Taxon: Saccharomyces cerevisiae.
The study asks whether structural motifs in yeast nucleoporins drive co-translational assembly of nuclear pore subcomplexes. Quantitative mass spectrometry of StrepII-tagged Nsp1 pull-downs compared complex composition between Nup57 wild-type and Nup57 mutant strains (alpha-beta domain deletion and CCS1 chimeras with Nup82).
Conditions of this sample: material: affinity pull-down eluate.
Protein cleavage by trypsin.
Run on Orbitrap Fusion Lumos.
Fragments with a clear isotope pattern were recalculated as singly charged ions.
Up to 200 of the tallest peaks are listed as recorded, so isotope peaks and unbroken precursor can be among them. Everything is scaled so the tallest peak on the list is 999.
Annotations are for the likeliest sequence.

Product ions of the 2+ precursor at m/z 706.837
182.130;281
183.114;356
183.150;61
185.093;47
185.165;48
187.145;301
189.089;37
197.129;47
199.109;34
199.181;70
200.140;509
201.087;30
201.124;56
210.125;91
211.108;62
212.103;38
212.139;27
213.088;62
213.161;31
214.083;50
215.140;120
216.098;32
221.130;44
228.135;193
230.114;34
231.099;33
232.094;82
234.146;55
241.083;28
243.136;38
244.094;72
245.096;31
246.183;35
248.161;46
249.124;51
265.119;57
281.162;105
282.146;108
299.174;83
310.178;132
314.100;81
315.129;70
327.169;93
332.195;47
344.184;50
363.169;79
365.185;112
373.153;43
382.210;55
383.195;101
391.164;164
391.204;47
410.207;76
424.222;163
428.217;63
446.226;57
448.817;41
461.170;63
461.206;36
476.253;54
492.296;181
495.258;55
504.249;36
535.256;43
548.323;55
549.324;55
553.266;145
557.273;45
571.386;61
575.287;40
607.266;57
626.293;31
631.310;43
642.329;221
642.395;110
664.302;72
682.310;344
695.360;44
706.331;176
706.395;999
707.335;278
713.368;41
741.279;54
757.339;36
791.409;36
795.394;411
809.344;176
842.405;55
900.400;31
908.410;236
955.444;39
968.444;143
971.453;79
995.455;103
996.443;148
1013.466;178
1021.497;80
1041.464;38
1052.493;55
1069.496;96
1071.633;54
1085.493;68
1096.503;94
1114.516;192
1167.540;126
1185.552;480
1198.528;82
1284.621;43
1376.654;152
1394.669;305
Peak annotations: 310.178 y(2) +YK | 424.222 y(3) +N | 553.266 y(4) +E | 682.310 y(5) +E | 795.394 y(6) +I | 1013.466 y(7) +W[+31.9898] | 1114.516 y(8) +T | 1185.552 y(9) +A | 1284.621 y(10) +V | 228.135 b(2) +QV | 299.174 b(3) +A | 535.256 y(4)-H2O | 664.302 y(5)-H2O | 995.455 y(7)-H2O | 996.443 y(7)-NH3 | 1096.503 y(8)-H2O | 1167.540 y(9)-H2O | 210.125 b(2)-H2O | 211.108 b(2)-NH3 | 281.162 b(3)-H2O | 282.146 b(3)-NH3 | 382.210 b(4)-H2O | 383.195 b(4)-NH3 | 713.368 b(6)-H2O | 842.405 b(7)-H2O | 971.453 b(8)-H2O | 1085.493 b(9)-H2O | 200.140 a(2) | 215.140 int(IE-CO) | 216.098 int(EN-CO) | 243.136 int(IE) | 244.094 int(EN) | 373.153 int(ATW[+31.9898]-H2O) | 391.164 int(ATW[+31.9898]) | 461.206 int(W[+31.9898]IE) | 504.249 int(ATW[+31.9898]I)
Call: QVATW[+31.9898]IEENYK [90%]
PTMs: dioxidation on W5; Elemental formula: C63H93N15O22; Calculated monoisotopic mass: 1411.6620 Da; Matched intensity: 40%; Bonds covered: 9 of 10; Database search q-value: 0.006; Protein's organism: Saccharomyces cerevisiae